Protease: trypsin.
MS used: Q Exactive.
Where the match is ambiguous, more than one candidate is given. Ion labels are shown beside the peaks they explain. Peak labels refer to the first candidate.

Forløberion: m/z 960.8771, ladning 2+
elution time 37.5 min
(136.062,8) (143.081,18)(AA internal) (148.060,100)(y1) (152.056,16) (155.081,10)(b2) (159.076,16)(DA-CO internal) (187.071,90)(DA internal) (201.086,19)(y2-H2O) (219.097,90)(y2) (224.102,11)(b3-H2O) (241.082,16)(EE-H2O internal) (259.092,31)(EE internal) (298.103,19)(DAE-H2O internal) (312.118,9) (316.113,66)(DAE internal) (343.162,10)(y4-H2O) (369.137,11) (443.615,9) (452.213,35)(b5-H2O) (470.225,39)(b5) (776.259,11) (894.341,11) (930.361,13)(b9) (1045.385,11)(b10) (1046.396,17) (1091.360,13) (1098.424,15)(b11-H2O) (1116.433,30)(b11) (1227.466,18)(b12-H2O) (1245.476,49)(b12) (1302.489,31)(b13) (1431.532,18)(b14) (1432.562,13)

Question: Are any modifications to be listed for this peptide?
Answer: The answer is no.

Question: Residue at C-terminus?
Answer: That is glutamate (E).

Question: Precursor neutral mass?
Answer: That works out to 1919.740 Da: (m/z − 1.00728) × 2.

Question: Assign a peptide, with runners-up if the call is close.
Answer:
1. GPSVESEEDDAEGEEAAAE (99%)

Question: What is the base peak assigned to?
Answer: Ion: y1. m/z: 148.060. Corresponds to the last residue (E), charge 1+.

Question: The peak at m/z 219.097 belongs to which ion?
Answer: m/z 219.097 is due to y2, that is, the last 2 residues (AE), charge 1+.